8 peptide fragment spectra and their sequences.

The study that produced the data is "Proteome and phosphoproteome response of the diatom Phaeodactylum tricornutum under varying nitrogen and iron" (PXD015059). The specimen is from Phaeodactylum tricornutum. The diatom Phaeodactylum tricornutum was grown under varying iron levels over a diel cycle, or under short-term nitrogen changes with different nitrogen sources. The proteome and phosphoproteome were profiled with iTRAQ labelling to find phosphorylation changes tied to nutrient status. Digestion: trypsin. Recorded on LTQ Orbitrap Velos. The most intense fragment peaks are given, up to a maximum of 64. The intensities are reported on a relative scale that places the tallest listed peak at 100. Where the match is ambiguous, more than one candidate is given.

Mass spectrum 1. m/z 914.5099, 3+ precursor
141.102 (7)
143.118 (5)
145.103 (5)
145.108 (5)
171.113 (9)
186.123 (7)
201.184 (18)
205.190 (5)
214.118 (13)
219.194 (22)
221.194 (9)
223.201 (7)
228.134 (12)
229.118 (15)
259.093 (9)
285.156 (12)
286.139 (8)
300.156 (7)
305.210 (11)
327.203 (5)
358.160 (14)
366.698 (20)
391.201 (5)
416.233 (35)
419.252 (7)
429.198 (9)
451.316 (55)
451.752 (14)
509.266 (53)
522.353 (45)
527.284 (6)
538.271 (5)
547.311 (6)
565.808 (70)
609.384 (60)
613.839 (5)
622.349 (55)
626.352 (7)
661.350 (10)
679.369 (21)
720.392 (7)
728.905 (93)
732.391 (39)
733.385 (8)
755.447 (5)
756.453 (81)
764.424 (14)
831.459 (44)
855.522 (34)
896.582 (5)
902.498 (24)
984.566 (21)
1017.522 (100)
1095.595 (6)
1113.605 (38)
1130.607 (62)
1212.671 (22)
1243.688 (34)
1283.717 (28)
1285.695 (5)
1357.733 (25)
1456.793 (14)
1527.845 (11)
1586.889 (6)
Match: [iTRAQ8plex]-NQNAVADLLNVAVEEVFSAK[iTRAQ8plex] via the M+2 peak
Confidence: 99%
Calculated mass: 2738.5064 Da | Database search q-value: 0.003 | Protein's organism: Phaeodactylum tricornutum
Annotation: 1017.522 b7, 756.453 y4, 1130.607 b8, 609.384 y3, 451.316 y1, 522.353 y2, 831.459 b5, 732.391 b4, 1113.605 y7, 855.522 y5, 1243.688 b9, 1283.717 y9, 1357.733 b10, 902.498 b6, 1212.671 y8, 984.566 y6, 229.118 internal-DL, 1456.793 b11, 358.160 internal-VEE, 214.118 internal-NV, 228.134 internal-LN, 285.156 internal-NAV, 1527.845 b12, 305.210 intact tag, 661.350 b3, 259.093 internal-EE, 429.198 internal-AVEE, 171.113 internal-AV, 286.139 internal-VAD, 186.123 internal-NV-CO, 300.156 internal-ADL, 419.252 b1, 547.311 b2, 1095.595 y7-H2O, 327.203 internal-LNV, 143.118 internal-AV-CO

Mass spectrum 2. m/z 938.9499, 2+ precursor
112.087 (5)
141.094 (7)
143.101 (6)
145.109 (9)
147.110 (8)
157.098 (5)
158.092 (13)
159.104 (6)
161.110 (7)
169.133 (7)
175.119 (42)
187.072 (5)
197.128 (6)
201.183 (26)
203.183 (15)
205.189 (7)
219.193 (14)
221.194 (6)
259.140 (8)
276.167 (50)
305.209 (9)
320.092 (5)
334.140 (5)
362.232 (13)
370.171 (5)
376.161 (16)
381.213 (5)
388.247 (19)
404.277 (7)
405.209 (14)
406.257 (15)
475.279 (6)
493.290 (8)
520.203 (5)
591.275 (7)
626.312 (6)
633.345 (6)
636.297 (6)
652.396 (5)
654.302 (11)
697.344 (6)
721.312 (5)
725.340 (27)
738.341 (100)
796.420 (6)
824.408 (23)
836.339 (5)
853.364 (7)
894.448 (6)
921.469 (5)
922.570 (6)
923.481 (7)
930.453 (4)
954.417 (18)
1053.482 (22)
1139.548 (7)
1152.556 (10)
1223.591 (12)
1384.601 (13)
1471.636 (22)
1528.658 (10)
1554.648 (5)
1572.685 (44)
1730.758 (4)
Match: [iTRAQ8plex]-TSC[Carbamidomethyl]AVVTDFGEETR via the M+1 peak
Confidence: 99%
Calculated mass: 1874.8987 Da | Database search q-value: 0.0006 | Protein's organism: Phaeodactylum tricornutum
Annotation: 738.341 y6, 276.167 y2, 175.119 y1, 1053.482 y9, 954.417 y8, 406.257 b1, 405.209 y3, 158.092 y1-NH3, 1223.591 y11, 1152.556 y10, 493.290 b2, 259.140 y2-NH3, 853.364 y7, 591.275 y5, 475.279 b2-H2O, 334.140 internal-FGE, 721.312 y6-NH3, 112.087 imm. R-NH3, 836.339 y7-NH3, 187.072 internal-GE

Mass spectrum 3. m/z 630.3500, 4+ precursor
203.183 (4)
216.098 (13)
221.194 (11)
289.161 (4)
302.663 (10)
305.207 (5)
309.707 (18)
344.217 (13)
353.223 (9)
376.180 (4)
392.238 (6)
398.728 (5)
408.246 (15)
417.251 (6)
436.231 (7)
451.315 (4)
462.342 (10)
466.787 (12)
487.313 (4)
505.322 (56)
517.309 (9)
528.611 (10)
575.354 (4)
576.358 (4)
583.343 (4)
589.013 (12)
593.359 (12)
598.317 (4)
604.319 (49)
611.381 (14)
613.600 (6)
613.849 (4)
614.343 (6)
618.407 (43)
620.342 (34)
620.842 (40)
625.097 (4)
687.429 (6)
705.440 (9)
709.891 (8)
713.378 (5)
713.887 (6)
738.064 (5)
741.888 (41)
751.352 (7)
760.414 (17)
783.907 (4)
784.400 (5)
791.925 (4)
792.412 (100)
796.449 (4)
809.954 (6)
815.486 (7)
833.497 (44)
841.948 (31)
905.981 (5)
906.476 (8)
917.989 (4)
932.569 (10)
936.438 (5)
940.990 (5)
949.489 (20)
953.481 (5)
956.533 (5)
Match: [iTRAQ8plex]-SIISQVTGGK[iTRAQ8plex]NAM[Oxidation]PAFGGR via the M+3 peak
Confidence: 99%
Calculated mass: 2514.3838 Da | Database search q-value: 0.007 | Protein's organism: Phaeodactylum tricornutum
Annotation: 792.412 y13^2+, 505.322 b2, 604.319 y6, 833.497 b5, 618.407 b3, 741.888 y12^2+, 841.948 y14^2+, 949.489 y16^2+, 760.414 y13-CH4SO^2+, 216.098 internal-SQ, 528.611 y13^3+, 932.569 b6, 302.663 y6^2+, 705.440 b4, 906.476 y15^2+ isotope, 709.891 y12-CH4SO^2+, 751.352 y7, 436.231 y4, 815.486 b5-H2O, 613.600 precursor-CH4SO^4+, 392.238 b1, 687.429 b4-H2O, 713.378 y11^2+, 905.981 y15^2+, 956.533 b13^2+, 936.438 y9, 940.990 y16-NH3^2+, 783.907 y13-NH3^2+, 625.097 precursor-H2O^4+, 289.161 y3, 376.180 y7^2+, 613.849 precursor-CH4SO^4+ isotope, 487.313 b2-H2O

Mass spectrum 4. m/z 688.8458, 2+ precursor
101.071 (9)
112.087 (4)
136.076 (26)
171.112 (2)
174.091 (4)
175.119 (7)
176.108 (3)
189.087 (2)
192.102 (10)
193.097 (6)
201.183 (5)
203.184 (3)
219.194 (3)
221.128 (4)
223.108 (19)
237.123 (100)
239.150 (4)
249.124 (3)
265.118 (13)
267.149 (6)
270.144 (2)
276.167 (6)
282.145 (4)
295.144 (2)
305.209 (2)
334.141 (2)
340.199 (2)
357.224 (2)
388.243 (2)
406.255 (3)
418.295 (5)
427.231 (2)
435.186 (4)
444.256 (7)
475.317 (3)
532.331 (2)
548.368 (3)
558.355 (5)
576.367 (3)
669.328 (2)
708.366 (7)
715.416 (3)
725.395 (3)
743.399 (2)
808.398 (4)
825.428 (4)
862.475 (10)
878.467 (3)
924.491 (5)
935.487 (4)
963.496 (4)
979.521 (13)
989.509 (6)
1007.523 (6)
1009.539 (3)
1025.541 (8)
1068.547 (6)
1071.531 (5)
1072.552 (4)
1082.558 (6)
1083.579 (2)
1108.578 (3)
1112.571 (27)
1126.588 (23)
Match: TYSTVRPTTFFG
Confidence: 99%
Calculated mass: 1375.6772 Da | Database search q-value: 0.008 | Protein's organism: Phaeodactylum tricornutum
Annotation: 237.123 a2, 1112.571 y10, 136.076 imm. Y, 223.108 y2, 979.521 a9, 265.118 b2, 1025.541 y9, 444.256 internal-STVR, 708.366 b6, 989.509 b9-H2O, 267.149 internal-FF-CO, 1007.523 b9, 924.491 y8, 808.398 y7-NH3, 221.128 internal-TF-CO, 435.186 b4-H2O, 112.087 imm. R-NH3, 825.428 y7, 249.124 internal-TF, 334.141 b3-H2O, 295.144 internal-FF, 357.224 internal-TVR, 189.087 internal-ST, 669.328 y6

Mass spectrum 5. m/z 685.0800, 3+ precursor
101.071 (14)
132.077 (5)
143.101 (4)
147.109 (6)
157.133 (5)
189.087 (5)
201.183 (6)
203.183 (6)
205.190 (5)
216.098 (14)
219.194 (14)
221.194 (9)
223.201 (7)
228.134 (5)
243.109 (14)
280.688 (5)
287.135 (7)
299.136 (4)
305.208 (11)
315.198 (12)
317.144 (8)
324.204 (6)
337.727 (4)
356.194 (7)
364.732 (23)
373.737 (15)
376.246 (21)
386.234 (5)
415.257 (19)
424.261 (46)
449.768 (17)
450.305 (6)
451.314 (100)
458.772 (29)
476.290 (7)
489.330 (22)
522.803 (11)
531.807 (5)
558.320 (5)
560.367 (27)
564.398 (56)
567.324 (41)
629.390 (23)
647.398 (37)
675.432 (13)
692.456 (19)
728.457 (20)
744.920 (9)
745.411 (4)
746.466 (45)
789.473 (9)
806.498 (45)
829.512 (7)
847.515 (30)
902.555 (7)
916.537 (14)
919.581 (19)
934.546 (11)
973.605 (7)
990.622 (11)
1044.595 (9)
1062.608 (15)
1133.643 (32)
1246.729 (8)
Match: [iTRAQ8plex]-AIASVTSQALNQIK[iTRAQ8plex] via the M+1 peak
Confidence: 99%
Calculated mass: 2051.2200 Da | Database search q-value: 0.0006 | Protein's organism: Phaeodactylum tricornutum
Annotation: 451.314 y1, 564.398 y2, 746.466 b5, 806.498 y4, 647.398 b4, 1133.643 b9, 847.515 b6, 560.367 b3, 629.390 b4-H2O, 489.330 b2, 376.246 b1, 728.457 b5-H2O, 692.456 y3, 919.581 y5, 1062.608 b8, 243.109 internal-NQ, 101.071 imm. Q, 916.537 b7-H2O, 216.098 internal-SQ, 675.432 y3-NH3, 990.622 y6, 934.546 b7, 305.208 intact tag, 1044.595 b8-H2O, 789.473 y4-NH3, 317.144 internal-TSQ, 1246.729 b10, 902.555 y5-NH3, 287.135 internal-SQA, 228.134 internal-LN, 189.087 internal-TS

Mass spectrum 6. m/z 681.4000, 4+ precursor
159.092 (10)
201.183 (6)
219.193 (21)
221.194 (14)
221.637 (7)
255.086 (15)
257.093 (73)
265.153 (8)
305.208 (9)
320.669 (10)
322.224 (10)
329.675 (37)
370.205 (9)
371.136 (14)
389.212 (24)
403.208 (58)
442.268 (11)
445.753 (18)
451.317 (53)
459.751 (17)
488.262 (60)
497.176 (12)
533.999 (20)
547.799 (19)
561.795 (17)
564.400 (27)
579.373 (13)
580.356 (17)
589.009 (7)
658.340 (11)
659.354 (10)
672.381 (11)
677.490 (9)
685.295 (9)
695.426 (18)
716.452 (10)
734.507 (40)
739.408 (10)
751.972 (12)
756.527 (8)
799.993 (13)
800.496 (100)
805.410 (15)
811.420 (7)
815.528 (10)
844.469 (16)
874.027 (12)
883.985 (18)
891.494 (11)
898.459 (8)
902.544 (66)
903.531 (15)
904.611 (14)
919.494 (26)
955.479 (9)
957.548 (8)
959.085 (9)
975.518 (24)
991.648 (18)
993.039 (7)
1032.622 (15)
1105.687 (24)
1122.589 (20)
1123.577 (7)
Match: [iTRAQ8plex]-HSEFIGFPIK[iTRAQ8plex]LYTEK[iTRAQ8plex] via the M+1 peak
Confidence: 99%
Calculated mass: 2720.5670 Da | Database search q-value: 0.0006 | Protein's organism: Phaeodactylum tricornutum
Annotation: 800.496 y8^2+, 902.544 y10^2+, 488.262 b6^2+, 403.208 b4^2+, 451.317 y1, 329.675 b3^2+, 975.518 b6, 533.999 y8^3+, 1122.589 b7, 695.426 y6^2+, 459.751 b5^2+, 580.356 y2, 561.795 b7^2+, 844.469 y4, 805.410 b4, 1032.622 y12^2+, 874.027 y9^2+, 751.972 y7^2+, 442.268 b1, 658.340 b3, 320.669 b3-H2O^2+, 959.085 y11^2+, 957.548 y5, 265.153 b2^2+, 756.527 internal-PIK[iTRAQ8plex]L, 221.637 b1^2+, 589.009 b10^3+

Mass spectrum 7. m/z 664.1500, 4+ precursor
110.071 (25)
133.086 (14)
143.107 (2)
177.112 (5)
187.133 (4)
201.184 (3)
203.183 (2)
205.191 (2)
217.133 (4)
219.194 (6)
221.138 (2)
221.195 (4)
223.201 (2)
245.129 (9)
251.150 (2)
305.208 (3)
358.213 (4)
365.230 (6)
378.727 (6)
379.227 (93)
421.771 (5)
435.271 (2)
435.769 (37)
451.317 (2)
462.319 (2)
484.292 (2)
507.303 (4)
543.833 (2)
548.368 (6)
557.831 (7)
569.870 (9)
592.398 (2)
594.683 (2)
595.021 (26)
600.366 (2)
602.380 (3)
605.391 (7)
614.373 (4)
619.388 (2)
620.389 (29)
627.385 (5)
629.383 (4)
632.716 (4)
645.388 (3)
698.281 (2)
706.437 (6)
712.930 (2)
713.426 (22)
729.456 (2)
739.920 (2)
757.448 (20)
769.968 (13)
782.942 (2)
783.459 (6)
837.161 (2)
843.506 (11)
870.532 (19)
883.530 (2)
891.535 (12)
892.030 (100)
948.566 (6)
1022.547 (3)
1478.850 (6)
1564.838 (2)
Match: [iTRAQ8plex]-TTIHLPFITADK[iTRAQ8plex]TGPK[iTRAQ8plex] via the M+1 peak
Confidence: 99%
Calculated mass: 2651.5779 Da | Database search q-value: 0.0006 | Protein's organism: Phaeodactylum tricornutum
Annotation: 892.030 y11^2+, 379.227 b4^2+, 435.769 b5^2+, 620.389 b3, 595.021 y11^3+, 110.071 imm. H, 713.426 y8^2+, 757.448 b4, 870.532 b5, 769.968 y9^2+, 843.506 y10^2+, 245.129 internal-PF, 569.870 y5^2+, 605.391 y3, 557.831 b7^2+, 548.368 y2, 706.437 y4, 948.566 y12^2+, 627.385 y6^2+, 217.133 internal-PF-CO, 507.303 b2, 614.373 b8^2+, 358.213 internal-LPF, 632.716 y12^3+, 602.380 b3-H2O, 451.317 y1, 729.456 a4, 592.398 a3, 251.150 internal-IH, 484.292 b6^2+

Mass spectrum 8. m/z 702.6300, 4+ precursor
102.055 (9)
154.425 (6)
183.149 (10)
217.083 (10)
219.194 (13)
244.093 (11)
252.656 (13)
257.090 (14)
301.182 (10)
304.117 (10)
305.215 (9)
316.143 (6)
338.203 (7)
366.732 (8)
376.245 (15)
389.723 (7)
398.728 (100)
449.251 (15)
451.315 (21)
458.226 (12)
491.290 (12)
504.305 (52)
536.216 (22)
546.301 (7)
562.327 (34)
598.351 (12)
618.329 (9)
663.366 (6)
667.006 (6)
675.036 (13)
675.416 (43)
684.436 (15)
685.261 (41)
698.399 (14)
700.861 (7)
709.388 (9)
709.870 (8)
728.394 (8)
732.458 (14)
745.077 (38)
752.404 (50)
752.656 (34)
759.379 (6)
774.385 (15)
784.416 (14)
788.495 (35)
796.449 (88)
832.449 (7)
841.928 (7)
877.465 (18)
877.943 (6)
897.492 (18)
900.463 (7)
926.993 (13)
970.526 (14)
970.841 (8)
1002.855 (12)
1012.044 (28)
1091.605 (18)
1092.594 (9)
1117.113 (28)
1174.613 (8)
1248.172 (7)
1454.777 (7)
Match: [iTRAQ8plex]-WALLSTDFSEVGGELTPTM[Oxidation]K[iTRAQ8plex] via the M+1 peak
Confidence: 90%
Calculated mass: 2805.4720 Da | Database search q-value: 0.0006 | Protein's organism: Phaeodactylum tricornutum
Annotation: 398.728 y4^2+, 796.449 y4, 675.416 b3, 788.495 b4, 562.327 b2, 451.315 y1, 1091.605 b7, 897.492 y5, 449.251 y5^2+, 598.351 y2, 491.290 b1, 244.093 internal-GGE, 618.329 y9-H2O^2+, 102.055 imm. E, 366.732 y4-CH4SO^2+, 389.723 y4-H2O^2+